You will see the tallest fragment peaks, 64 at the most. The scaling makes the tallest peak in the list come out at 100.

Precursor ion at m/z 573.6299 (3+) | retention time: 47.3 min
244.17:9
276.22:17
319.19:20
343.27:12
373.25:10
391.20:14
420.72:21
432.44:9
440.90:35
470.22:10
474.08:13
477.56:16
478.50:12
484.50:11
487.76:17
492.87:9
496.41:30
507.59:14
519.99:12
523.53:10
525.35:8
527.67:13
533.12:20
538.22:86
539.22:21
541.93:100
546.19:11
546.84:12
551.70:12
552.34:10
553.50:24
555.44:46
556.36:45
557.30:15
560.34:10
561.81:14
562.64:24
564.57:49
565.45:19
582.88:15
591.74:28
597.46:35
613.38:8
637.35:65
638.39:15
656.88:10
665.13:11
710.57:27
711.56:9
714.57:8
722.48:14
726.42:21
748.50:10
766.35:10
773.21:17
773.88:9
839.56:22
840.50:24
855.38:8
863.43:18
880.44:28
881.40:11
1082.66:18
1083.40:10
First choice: IRVDILENEVM(ox)DTR
Assignment confidence: 0.99
Theoretical neutral mass: 1717.8669 Da; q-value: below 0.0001; Neutral mass: 1717.868 Da
Labelled peaks: 276.22 [y2] | 319.19 [y5^2+] | 373.25 [y3-H2O] | 391.20 [y3] | 440.90 [y7^2+] | 477.56 [b8^2+] | 496.41 [y8-H2O^2+] | 538.22 [y4] | 539.22 [y4 isotope] | 541.93 [b9^2+] | 561.81 [y9^2+] | 597.46 [b5] | 637.35 [y5] | 638.39 [y5 isotope] | 665.13 [b11^2+] | 710.57 [b6] | 711.56 [b6 isotope] | 722.48 [b12^2+] | 766.35 [y6] | 773.21 [b13^2+] | 839.56 [b7] | 863.43 [y7-NH3] | 880.44 [y7] | 881.40 [y7 isotope] | 1082.66 [b9]

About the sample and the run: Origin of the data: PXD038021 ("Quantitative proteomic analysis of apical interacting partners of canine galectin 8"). Sample species: Canis lupus familiaris. Experimental condition: treatment: GST-galectin 8 pull-down; extract: apical biotinylation and two-step affinity purification. Digestion: trypsin. The mass spectrometer used was LTQ Orbitrap Elite, with CID as the fragmentation method. Fragment tolerance: 0.5 m/z.